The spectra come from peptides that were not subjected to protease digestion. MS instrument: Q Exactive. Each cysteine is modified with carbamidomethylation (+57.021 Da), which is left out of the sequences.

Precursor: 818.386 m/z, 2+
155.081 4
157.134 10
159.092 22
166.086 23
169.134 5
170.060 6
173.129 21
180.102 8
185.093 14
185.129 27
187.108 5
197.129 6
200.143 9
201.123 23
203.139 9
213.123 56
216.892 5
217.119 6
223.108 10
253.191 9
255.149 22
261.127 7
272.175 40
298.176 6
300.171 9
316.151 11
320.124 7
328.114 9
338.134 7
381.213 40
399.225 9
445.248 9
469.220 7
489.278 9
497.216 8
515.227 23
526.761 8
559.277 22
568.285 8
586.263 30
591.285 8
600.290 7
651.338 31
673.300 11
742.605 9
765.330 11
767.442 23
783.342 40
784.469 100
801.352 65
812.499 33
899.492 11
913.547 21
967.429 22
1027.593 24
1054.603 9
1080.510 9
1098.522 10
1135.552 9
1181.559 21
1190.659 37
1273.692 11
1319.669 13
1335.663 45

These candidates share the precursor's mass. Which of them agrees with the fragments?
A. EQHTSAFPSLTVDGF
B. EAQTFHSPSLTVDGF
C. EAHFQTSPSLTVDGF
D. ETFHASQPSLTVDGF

Answer D: ETFHASQPSLTVDGF. Number of matched b and y ions: 7 for A, 7 for B, 7 for C and 10 for D.

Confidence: high, 99%
Peak identities: 166.09 -> y_1 | 223.11 -> y_2 | 298.18 -> PSL internal | 316.15 -> TVD internal | 320.12 -> y_3-H2O | 338.13 -> y_3 | 399.23 -> PSLT internal | 497.22 -> b_4-H2O | 515.23 -> b_4 | 586.26 -> b_5 | 591.29 -> b_11-H2O++ | 600.29 -> b_11++ | 651.34 -> y_6 | 673.30 -> b_6 | 783.34 -> b_7-H2O | 801.35 -> b_7 | 967.43 -> b_9-H2O | 1080.51 -> b_10-H2O | 1098.52 -> b_10 | 1181.56 -> b_11-H2O